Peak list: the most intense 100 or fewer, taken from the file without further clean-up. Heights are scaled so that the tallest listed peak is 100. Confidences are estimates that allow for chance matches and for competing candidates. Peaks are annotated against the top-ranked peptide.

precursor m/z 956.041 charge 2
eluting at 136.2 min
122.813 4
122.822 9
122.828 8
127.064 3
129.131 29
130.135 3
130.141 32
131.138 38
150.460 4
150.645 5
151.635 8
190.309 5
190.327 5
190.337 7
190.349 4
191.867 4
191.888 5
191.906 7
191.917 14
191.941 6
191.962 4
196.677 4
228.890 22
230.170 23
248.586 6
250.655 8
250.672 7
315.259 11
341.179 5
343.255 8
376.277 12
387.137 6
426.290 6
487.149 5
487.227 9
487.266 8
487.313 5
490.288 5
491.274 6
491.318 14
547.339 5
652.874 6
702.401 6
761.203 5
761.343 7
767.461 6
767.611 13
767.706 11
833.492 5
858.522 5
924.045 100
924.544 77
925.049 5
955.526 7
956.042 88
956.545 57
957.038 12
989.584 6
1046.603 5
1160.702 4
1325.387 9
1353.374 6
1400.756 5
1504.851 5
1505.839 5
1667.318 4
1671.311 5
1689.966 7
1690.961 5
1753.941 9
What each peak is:
* 129.131 = reporter
* 130.135 = reporter
* 130.141 = reporter
* 131.138 = reporter
* 230.170 = tag ion
* 315.259 = a1
* 343.255 = b1
* 376.277 = y1
* 426.290 = b2-CH4SO
* 490.288 = b2
* 702.401 = b4-CH4SO
* 833.492 = y6
* 956.042 = precursor++
* 956.545 = precursor++ isotope
* 989.584 = y8
* 1046.603 = y9
* 1400.756 = b12-CH4SO
Suggested sequence: [TMT6plex]-IM[Oxidation]FEVGGVSEAVAK[TMT6plex]
Match confidence: very likely
Alternatives: none close
Mods: a TMT 6/10/11-plex tag on the N-terminus, oxidation on M2 and a TMT 6/10/11-plex tag on K14 | Bond coverage: 6 of 13 | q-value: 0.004 | Protein match: Large ribosomal subunit protein uL16 (rplP, A0A0D6U8P4) | Residues: 102-115 | Protein's organism: Lacticaseibacillus rhamnosus | Precursor neutral mass: 1910.067 Da | Residues whose order the peaks leave open: F3-V5, G7-V8, S9-A13

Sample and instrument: Organism of origin: Lacticaseibacillus rhamnosus. Experimental condition: strain: BS-Pro-8 (KCTC 15876BP); material: bacterial vesicles (extracellular vesicles and cell-derived vesicles, pooled); method: TMT 6-plex, nano-LC C18, Orbitrap Exploris 480; tmt channels: extracellular vesicles and cell-derived vesicles. Proteins were proteolysed with trypsin. Dissociation method: HCD.